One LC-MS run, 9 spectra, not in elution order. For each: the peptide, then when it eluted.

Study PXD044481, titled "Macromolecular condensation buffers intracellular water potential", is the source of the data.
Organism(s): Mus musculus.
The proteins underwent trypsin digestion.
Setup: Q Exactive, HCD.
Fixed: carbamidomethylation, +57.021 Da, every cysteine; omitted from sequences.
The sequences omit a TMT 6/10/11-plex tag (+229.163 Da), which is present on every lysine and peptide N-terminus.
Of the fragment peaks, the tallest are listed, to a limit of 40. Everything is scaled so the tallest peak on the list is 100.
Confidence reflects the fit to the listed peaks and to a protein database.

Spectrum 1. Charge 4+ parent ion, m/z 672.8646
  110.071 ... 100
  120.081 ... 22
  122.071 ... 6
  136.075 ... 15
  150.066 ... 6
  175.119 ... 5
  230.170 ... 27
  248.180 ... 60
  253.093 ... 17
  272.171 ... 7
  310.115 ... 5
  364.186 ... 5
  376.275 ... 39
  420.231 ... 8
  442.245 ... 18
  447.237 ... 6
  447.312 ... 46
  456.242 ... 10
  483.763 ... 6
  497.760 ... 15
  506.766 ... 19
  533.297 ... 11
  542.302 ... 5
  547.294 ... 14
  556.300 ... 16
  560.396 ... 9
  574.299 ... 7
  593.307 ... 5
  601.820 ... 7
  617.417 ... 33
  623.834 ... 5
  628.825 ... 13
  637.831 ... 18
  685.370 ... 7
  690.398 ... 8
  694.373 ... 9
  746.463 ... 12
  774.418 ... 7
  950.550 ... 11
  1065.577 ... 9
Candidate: TGISEGHTVYIVHDGFEGLAK (99%)
Peak assignments: 110.071 is immonium H; 120.081 is immonium F; 136.075 is immonium Y; 230.170 is cleaved tag; 253.093 is int(HD); 310.115 is int(HDG); 364.186 is int(TVY); 376.275 is y1; 447.237 is b7-H2O^2; 447.312 is y2; 456.242 is b7^2; 497.760 is b8-H2O^2; 506.766 is b8^2; 533.297 is y8^2; 547.294 is b9-H2O^2; 556.300 is b9^2; 560.396 is y3; 593.307 is y9-NH3^2; 601.820 is y9^2; 617.417 is y4; 628.825 is b10-H2O^2; 637.831 is b10^2; 685.370 is b11-H2O^2; 694.373 is b11^2; 746.463 is y5; 774.418 is b6; 950.550 is y7; 1065.577 is y8
Elution time: 103.1 minutes

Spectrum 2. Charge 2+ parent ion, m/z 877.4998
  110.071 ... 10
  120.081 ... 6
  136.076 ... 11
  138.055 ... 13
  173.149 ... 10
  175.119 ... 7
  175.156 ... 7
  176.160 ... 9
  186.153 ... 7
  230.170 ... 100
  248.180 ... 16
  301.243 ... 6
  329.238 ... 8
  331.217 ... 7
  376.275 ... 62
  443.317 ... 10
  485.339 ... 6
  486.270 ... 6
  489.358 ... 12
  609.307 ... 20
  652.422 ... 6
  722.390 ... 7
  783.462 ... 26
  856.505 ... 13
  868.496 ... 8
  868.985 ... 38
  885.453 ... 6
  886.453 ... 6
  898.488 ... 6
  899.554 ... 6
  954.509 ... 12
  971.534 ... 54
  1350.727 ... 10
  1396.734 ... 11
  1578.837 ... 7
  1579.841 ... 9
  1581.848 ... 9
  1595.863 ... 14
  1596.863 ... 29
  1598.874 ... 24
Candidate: VRELEDMYLK (99%)
Peak assignments: 136.076 is immonium Y; 230.170 is cleaved tag; 301.243 is a1; 329.238 is b1; 376.275 is y1; 485.339 is b2; 486.270 is b6^2; 489.358 is y2; 652.422 is y3; 783.462 is y4; 856.505 is b5; 868.496 is precursor-H2O^2; 868.985 is precursor-NH3^2; 898.488 is y5; 954.509 is b6-NH3; 971.534 is b6
Elution time: 118.5 minutes

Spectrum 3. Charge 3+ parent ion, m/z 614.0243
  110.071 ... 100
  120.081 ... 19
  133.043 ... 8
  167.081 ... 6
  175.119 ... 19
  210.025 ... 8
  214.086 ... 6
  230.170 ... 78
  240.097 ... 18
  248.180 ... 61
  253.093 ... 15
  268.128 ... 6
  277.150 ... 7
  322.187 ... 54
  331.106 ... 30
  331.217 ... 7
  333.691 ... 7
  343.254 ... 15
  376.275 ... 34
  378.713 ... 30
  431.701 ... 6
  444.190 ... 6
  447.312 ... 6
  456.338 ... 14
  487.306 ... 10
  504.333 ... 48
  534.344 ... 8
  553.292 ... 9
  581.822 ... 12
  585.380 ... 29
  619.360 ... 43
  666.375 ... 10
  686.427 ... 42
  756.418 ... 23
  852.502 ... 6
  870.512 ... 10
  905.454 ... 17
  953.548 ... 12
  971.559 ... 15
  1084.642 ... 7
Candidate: LLETPSTLHDQK (99%)
Peak assignments: 110.071 is immonium H; 230.170 is cleaved tag; 253.093 is int(HD); 343.254 is b1; 376.275 is y1; 378.713 is y4^2; 456.338 is b2; 487.306 is y2-NH3; 504.333 is y2; 585.380 is b3; 619.360 is y3; 686.427 is b4; 756.418 is y4; 852.502 is b6-H2O; 870.512 is b6; 953.548 is b7-H2O; 971.559 is b7; 1084.642 is b8
Elution time: 89.6 minutes

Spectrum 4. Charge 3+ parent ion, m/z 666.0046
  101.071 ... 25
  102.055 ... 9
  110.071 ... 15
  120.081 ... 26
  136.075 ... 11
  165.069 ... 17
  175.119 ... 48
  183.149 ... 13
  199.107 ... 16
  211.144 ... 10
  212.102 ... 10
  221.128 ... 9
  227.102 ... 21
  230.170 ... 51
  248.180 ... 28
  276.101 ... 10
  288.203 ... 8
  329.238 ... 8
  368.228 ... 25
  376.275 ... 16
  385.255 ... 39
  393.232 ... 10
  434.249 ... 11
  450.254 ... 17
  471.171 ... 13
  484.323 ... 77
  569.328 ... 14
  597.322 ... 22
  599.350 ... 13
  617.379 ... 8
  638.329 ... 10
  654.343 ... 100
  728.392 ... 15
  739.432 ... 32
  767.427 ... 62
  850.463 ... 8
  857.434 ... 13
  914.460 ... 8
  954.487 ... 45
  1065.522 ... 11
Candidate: YGFGLM(ox)QPEEDVPIR (99%)
Peak assignments: 101.071 is immonium Q; 102.055 is immonium E; 120.081 is immonium F; 136.075 is immonium Y; 175.119 is y1; 183.149 is int(PI-CO); 199.107 is int(PE-CO); 211.144 is int(PI); 227.102 is int(PE); 230.170 is cleaved tag; 276.101 is int(M(ox)Q); 288.203 is y2; 368.228 is y3-NH3; 385.255 is y3; 393.232 is b1; 450.254 is b2; 471.171 is int(PEED); 484.323 is y4; 569.328 is a3; 597.322 is b3; 599.350 is y5; 654.343 is b4; 728.392 is y6; 739.432 is a5; 767.427 is b5; 850.463 is b6-CH4SO; 857.434 is y7; 914.460 is b6; 954.487 is y8; 1065.522 is y9-NH3
Elution time: 118.8 minutes

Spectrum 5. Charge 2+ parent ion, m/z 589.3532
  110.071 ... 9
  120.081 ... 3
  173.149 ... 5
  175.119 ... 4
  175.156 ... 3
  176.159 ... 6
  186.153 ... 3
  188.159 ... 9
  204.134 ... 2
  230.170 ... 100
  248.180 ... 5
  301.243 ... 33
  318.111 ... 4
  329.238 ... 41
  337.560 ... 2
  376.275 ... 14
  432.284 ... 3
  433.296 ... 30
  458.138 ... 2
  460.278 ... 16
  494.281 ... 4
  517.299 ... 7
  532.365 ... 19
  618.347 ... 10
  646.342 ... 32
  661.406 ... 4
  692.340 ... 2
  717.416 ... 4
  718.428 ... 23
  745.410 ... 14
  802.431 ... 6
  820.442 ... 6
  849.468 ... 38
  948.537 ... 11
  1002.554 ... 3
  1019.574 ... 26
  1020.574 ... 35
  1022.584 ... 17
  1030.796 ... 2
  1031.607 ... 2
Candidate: VMGEVGK (99%)
Peak assignments: 230.170 is cleaved tag; 301.243 is a1; 318.111 is int(MGE); 329.238 is b1; 376.275 is y1; 432.284 is a2; 433.296 is y2; 460.278 is b2; 517.299 is b3; 532.365 is y3; 618.347 is a4; 646.342 is b4; 661.406 is y4; 717.416 is a5; 718.428 is y5; 745.410 is b5; 802.431 is b6; 849.468 is y6
Elution time: 74.4 minutes

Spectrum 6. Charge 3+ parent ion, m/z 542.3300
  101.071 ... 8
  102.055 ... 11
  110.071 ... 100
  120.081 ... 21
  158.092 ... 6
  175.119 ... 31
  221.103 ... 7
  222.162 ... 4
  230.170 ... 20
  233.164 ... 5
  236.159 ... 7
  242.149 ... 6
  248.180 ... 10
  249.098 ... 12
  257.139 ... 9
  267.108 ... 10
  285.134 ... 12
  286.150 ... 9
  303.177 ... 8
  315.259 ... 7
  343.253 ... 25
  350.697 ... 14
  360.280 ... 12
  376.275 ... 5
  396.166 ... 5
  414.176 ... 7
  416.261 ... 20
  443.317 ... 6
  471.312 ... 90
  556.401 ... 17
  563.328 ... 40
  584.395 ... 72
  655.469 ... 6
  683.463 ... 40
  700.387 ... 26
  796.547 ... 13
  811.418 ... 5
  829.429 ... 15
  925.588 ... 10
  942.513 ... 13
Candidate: LQLVLEHFLQR (99%)
Peak assignments: 101.071 is immonium Q; 102.055 is immonium E; 110.071 is immonium H; 120.081 is immonium F; 158.092 is y1-NH3; 175.119 is y1; 230.170 is cleaved tag; 242.149 is int(QL); 249.098 is int(EH-H2O); 257.139 is int(HF-CO); 267.108 is int(EH); 285.134 is int(HF); 286.150 is y2-NH3; 303.177 is y2; 315.259 is a1; 343.253 is b1; 350.697 is y5^2; 396.166 is int(EHF-H2O); 414.176 is int(EHF); 416.261 is y3; 443.317 is a2; 471.312 is b2; 556.401 is a3; 563.328 is y4; 584.395 is b3; 655.469 is a4; 683.463 is b4; 700.387 is y5; 796.547 is b5; 811.418 is y6-H2O; 829.429 is y6; 925.588 is b6; 942.513 is y7
Elution time: 147.2 minutes

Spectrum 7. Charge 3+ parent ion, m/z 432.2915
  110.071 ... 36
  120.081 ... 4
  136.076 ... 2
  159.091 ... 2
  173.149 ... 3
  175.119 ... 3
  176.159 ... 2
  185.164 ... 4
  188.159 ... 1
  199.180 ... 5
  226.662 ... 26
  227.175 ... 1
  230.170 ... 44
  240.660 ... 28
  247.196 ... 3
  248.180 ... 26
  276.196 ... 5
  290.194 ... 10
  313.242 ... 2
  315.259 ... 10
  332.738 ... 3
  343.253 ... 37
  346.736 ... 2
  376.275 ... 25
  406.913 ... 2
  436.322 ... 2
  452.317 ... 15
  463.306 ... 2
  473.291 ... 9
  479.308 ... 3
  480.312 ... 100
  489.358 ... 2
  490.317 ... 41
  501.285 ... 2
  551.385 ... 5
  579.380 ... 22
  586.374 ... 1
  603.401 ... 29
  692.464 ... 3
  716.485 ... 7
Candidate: LHVLLNK (99%)
Peak assignments: 110.071 is immonium H; 199.180 is int(LL-CO); 227.175 is int(LL); 230.170 is cleaved tag; 240.660 is b2^2; 290.194 is b3^2; 315.259 is a1; 343.253 is b1; 346.736 is b4^2; 376.275 is y1; 452.317 is a2; 473.291 is y2-NH3; 480.312 is b2; 490.317 is y2; 551.385 is a3; 579.380 is b3; 586.374 is y3-NH3; 603.401 is y3; 692.464 is b4; 716.485 is y4
Elution time: 100.8 minutes

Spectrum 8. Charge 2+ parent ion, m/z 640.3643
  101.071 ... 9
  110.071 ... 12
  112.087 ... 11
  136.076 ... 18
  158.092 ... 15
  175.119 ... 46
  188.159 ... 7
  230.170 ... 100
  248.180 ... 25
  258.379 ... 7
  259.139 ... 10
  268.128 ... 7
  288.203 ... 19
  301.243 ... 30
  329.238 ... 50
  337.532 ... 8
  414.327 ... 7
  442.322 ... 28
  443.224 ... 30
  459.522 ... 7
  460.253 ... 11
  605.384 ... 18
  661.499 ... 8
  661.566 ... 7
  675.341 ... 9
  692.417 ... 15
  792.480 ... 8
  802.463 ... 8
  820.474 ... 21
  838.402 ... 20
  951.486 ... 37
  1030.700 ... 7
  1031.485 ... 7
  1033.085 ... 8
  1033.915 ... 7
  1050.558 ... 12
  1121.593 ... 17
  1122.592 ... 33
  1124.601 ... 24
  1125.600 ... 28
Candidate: VIYSQPSTR (99%)
Peak assignments: 101.071 is immonium Q; 112.087 is immonium R-NH3; 136.076 is immonium Y; 158.092 is y1-NH3; 175.119 is y1; 230.170 is cleaved tag; 259.139 is y2-NH3; 301.243 is a1; 329.238 is b1; 414.327 is a2; 442.322 is b2; 443.224 is y4-NH3; 460.253 is y4; 605.384 is b3; 675.341 is y6; 692.417 is b4; 792.480 is a5; 802.463 is b5-H2O; 820.474 is b5; 838.402 is y7; 951.486 is y8
Elution time: 56.7 minutes

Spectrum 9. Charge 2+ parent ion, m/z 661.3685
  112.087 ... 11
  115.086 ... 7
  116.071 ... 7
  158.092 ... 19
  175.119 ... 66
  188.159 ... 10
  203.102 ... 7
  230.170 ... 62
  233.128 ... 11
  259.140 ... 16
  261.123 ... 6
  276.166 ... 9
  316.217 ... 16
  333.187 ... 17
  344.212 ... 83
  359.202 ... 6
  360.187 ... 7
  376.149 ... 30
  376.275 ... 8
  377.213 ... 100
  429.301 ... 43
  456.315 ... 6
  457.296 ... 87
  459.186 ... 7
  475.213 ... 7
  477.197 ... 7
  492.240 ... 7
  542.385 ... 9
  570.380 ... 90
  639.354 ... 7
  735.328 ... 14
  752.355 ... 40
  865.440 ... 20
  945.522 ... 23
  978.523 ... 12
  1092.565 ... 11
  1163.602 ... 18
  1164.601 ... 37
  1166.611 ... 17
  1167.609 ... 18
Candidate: NILPYDTTR (99%)
Peak assignments: 112.087 is immonium R-NH3; 158.092 is y1-NH3; 175.119 is y1; 203.102 is int(TT); 230.170 is cleaved tag; 233.128 is int(PY-CO); 259.140 is y2-NH3; 261.123 is int(PY); 276.166 is y2; 316.217 is a1; 344.212 is b1; 359.202 is y3-H2O; 360.187 is y3-NH3; 376.149 is int(PYD); 377.213 is y3; 429.301 is a2; 457.296 is b2; 475.213 is y4-NH3; 477.197 is int(PYDT); 492.240 is y4; 542.385 is a3; 570.380 is b3; 735.328 is y6-NH3; 752.355 is y6; 865.440 is y7; 945.522 is b6; 978.523 is y8
Elution time: 84.0 minutes